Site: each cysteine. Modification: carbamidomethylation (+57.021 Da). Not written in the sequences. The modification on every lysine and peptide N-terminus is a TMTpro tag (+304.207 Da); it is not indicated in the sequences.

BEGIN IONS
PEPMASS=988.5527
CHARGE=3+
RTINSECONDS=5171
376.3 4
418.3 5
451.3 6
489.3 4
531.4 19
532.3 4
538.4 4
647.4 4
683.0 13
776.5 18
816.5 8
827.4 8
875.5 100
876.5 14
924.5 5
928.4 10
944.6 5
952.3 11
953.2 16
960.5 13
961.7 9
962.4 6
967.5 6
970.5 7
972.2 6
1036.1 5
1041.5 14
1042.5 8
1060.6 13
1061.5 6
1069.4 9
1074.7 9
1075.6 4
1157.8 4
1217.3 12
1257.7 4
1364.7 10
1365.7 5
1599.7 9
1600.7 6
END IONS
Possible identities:
- IIPSTPFPQEGQPLILTCESK (near certain, 99%)
Modifications: only the fixed ones
Elemental formula: C122[13C]14H221N27[15N]4O39S
Calculated mass: 2962.6335 Da
Precursor mass error: +0.9 ppm
Backbone bonds with an ion: 11 of 20
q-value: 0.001
Taxon: Homo sapiens
Observed mass: 2962.636 Da
Order taken from the database: P3-T5, P6-F7, Q9-Q12, P13-I15, C18-E19
Identified fragments:
  451.3 y1
  538.4 y2
  827.4 y4
  928.4 y5
  1041.5 y6
  1364.7 y9
  683.0 y9 2+
  952.3 y14 2+
  1074.7 y16 2+
  1217.3 y19 2+
  418.3 b1
  531.4 b2
  816.5 b5
  1060.6 b7
  1157.8 b8
  1599.7 b12
  962.4 b15 2+
  1069.4 b17 2+
  953.2 b15-H2O 2+
  532.3 b2 13C
  1042.5 y6 13C
  1061.5 b7 13C
  1365.7 y9 13C
  1600.7 b12 13C

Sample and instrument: The sample was sourced from Homo sapiens. Conditions of this sample: material: retina (macular punch inferior to fovea); mixed in multiplex: post-mortem interval 12 h and 18 h, 7 donors; fraction: high pH fraction 31% acetonitrile. The peptides come from proteins digested with trypsin. Fragmentation: CID; instrument: Orbitrap Eclipse. Fragments were measured at unit resolution, so match them within 0.5 m/z.